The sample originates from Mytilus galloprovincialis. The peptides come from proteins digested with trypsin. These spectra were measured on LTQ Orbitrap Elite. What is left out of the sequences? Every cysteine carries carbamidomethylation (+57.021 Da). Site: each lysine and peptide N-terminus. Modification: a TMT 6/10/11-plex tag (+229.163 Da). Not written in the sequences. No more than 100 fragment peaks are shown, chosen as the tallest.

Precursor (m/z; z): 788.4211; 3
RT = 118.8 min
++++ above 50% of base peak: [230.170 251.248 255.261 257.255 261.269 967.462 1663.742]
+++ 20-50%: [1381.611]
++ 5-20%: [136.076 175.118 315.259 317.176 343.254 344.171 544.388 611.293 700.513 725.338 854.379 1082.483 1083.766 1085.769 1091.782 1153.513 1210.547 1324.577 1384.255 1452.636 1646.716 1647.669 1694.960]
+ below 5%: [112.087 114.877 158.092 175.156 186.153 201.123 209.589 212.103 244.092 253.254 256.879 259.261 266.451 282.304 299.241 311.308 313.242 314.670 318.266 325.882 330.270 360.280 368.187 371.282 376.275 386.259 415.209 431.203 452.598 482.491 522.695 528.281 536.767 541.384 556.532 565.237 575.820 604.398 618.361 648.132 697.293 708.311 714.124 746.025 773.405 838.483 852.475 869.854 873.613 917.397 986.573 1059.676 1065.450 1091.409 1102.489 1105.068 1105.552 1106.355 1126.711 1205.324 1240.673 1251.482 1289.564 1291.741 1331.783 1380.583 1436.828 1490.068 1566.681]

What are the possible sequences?
LKPNAGNGADLENYSWR
Confidence in the match: very high

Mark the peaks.
112.087 (Imm-R-NH3), 136.076 (Imm-Y), 158.092 (y1-NH3+), 175.118 (y1+), 230.170 (tag ion), 244.092 (int. GAD), 315.259 (a1+), 343.254 (b1+), 344.171 (y2-NH3+), 431.203 (y3-NH3+), 611.293 (y4+), 700.513 (b2+), 708.311 (y5-NH3+), 725.338 (y5+), 854.379 (y6+), 967.462 (y7+), 1082.483 (y8+), 1210.547 (y10+), 1381.611 (y12+), 1452.636 (y13+), 1566.681 (y14+), 1646.716 (y15-NH3+), 1663.742 (y15+)

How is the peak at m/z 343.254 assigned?
m/z 343.254, ion b1+, the first residue (L), charge 1+.

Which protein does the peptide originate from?
Nuclear migration protein nudC (MGAL_10B074680, A0A8B6GXZ3), residues 161 to 177.

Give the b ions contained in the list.
b1 and b2.